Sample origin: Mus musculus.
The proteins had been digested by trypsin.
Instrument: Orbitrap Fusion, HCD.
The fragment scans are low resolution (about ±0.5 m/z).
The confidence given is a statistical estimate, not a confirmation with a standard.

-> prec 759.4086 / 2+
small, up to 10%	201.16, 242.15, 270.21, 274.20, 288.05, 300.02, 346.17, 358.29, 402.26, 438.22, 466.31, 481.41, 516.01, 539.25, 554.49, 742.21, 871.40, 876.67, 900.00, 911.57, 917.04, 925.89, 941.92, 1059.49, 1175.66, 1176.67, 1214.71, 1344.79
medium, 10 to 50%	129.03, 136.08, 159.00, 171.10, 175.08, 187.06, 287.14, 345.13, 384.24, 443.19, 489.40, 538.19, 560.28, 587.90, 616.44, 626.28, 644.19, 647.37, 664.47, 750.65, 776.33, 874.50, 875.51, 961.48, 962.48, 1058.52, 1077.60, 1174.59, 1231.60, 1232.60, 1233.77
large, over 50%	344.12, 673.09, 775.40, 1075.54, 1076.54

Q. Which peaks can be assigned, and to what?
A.
- 175.08: y1
- 274.20: y2
- 287.14: b2
- 344.12: b3
- 384.24: y3-H2O
- 402.26: y3
- 438.22: y8++
- 443.19: b4
- 481.41: y9++
- 489.40: y4
- 538.19: y10++
- 560.28: y5
- 587.90: y11++
- 616.44: y12++
- 626.28: b6-H2O
- 644.19: b6
- 647.37: y6
- 673.09: y13++
- 750.65: precursor-H2O++
- 775.40: y7
- 776.33: y7 isotope
- 871.40: b8
- 874.50: y8
- 875.51: y8 isotope
- 961.48: y9
- 1058.52: y10-NH3
- 1059.49: y10-NH3 isotope
- 1075.54: y10
- 1076.54: y10 isotope
- 1174.59: y11
- 1175.66: y11 isotope
- 1214.71: y12-NH3
- 1231.60: y12
- 1344.79: y13

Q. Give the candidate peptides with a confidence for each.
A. (ac)-MIGVNSVQSASKVR
Posterior probability: 99%